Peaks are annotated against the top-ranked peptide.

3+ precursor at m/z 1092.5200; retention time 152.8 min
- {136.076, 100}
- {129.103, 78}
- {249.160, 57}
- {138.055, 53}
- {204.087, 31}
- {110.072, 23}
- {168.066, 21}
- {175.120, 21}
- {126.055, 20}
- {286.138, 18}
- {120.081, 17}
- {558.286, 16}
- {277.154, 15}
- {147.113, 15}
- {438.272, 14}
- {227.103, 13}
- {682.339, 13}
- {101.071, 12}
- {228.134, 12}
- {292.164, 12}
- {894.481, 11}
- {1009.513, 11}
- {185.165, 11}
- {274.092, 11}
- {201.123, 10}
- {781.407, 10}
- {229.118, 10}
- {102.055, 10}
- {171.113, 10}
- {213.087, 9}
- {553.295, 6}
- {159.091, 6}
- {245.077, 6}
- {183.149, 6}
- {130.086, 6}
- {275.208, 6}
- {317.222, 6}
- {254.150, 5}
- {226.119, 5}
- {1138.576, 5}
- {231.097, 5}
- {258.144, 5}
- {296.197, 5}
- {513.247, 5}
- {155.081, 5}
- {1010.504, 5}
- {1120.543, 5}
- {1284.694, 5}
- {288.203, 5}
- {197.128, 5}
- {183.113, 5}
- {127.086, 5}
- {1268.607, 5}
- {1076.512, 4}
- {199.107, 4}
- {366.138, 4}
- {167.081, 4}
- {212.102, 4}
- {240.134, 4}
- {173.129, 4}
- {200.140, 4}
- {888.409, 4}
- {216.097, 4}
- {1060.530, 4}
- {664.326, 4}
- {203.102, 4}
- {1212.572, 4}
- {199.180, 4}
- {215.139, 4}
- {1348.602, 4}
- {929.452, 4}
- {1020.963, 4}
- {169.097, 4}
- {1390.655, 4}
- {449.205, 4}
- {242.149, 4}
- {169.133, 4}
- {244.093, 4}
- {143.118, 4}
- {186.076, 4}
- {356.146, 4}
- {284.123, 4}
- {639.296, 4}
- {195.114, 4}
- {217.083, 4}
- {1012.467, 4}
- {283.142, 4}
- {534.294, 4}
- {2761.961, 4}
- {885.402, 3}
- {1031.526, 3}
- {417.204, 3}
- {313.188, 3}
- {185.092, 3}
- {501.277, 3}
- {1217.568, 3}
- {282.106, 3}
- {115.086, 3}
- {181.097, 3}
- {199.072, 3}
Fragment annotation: Q immonium 101.07 | E immonium 102.06 | y1-H2O 129.10 | y1-NH3 130.09 | Y immonium 136.08 | y1 147.11 | a2 249.16 | y2 275.21 | b2 277.15 | int. LDG 286.14 | y3 438.27 | b4 449.21 | y4 553.30 | y5-H2O 664.33 | y5 682.34 | y6 781.41 | y7 894.48 | y8 1009.51 | b10 1120.54 | y10 1268.61 | y23-H2O^2 1348.60
Interpretation: YLDGLTAERTSQNSELNN[+0.9840]MQDLVEDYKK
How sure: 25%
Lower-ranked matches: YLDGLTAERTSQN[+0.9840]SELNNMQDLVEDYKK - 15%; YLDGLTAERTSQNSELN[+0.9840]NMQDLVEDYKK - 15%; YLDGLTAERTSQ[+0.9840]NSELNNMQDLVEDYKK - 15%
Measured neutral mass: 3274.538 Da

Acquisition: The sample is from Homo sapiens. The sample: material: primary fibroblasts; treatment: untreated control; extract: cytoplasmic fraction; method: LC-MS/MS data-dependent, Q Exactive, label-free. The proteins had been digested by trypsin. The fragments were produced by HCD.